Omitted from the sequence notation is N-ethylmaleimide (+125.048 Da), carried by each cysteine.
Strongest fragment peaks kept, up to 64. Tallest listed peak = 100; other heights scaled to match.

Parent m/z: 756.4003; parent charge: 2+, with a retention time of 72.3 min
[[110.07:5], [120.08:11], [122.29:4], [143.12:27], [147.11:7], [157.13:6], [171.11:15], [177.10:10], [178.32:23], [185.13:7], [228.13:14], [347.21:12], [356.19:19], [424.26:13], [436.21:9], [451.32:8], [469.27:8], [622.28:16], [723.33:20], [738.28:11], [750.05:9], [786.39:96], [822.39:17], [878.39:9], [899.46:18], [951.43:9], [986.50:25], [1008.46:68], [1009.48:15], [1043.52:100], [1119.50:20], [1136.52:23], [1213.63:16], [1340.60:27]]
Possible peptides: {"ALNGLGSLPAWAGER": "99%"}
Chemical formula: C67H106N20O20; Theoretical neutral mass: 1510.7892 Da; Neutral mass: 1510.786 Da; Order not shown by the fragments: A1-L2, P9-R15
Identified fragments:
a2	157.13
b2	185.13
b4	356.19
b5	469.27
y7	786.39
y8	899.46
y9	986.50
y10	1043.52
y12	1213.63
Likely also present: AVGFQGEVTWDSSK (2+), giving y1 147.11, b2 171.11, b3 228.13, y5 622.28, y6 723.33, y7 822.39, y9 1008.46, y10 1136.52, y12 1340.60

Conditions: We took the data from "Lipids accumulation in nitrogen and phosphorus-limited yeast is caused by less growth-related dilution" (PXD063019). The study's record names Yarrowia lipolytica and Rhodotorula toruloides. Sample details: strain: IFO0880; material: cells; method: label-free data-dependent acquisition, Orbitrap Fusion Lumos. Protease used: trypsin. Method used for fragmentation: HCD.